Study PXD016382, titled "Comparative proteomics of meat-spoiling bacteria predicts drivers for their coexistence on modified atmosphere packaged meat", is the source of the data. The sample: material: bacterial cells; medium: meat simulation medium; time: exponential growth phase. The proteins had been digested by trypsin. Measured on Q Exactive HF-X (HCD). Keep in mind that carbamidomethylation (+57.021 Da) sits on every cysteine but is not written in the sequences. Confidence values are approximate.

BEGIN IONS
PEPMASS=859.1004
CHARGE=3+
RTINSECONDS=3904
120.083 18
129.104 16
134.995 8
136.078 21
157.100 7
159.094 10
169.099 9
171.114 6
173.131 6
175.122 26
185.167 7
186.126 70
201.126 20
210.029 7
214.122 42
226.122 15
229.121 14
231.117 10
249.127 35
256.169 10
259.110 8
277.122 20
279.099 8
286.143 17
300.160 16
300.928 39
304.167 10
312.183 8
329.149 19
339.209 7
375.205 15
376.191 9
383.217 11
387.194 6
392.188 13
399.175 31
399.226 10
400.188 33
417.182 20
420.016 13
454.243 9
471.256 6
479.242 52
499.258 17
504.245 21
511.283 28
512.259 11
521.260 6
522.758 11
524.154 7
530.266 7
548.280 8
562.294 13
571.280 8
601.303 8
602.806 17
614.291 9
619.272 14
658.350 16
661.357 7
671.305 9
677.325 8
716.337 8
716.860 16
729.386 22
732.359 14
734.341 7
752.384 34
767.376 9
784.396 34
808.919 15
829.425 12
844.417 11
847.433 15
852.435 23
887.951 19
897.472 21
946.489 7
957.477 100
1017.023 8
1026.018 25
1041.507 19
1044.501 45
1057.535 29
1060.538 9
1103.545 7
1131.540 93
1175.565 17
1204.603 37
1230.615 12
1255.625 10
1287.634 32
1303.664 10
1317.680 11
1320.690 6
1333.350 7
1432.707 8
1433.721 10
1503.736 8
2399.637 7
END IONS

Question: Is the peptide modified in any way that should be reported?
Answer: No modifications to list.

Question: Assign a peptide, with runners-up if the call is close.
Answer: NVDAVDGILYDLGVSSPQLDEAER
Confidence in the match: confident

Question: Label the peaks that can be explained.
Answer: y1 (175.122), y2 (304.167), y3 (375.205), y4 (504.245), y5 (619.272), y6 (732.359), y8 (957.477), y8²⁺ (479.242), y9 (1044.501), y9²⁺ (522.758), y10 (1131.540), y11 (1230.615), y12 (1287.634), b2 (214.122), b3 (329.149), b4 (400.188), b5 (499.258), b6 (614.291), b7 (671.305), b8 (784.396), b9 (897.472), b10 (1060.538), b11 (1175.565), y16-NH3²⁺ (887.951), b8-NH3 (767.376), a2 (186.126), int. GV-CO (129.104), int. GV (157.100), int. AV (171.114), int. DL-CO (201.126), int. PQ (226.122), int. DL (229.121), int. YD (279.099), int. VDA (286.143), int. PQL (339.209), int. LYD (392.188), int. DGIL (399.226), Y immonium (136.078)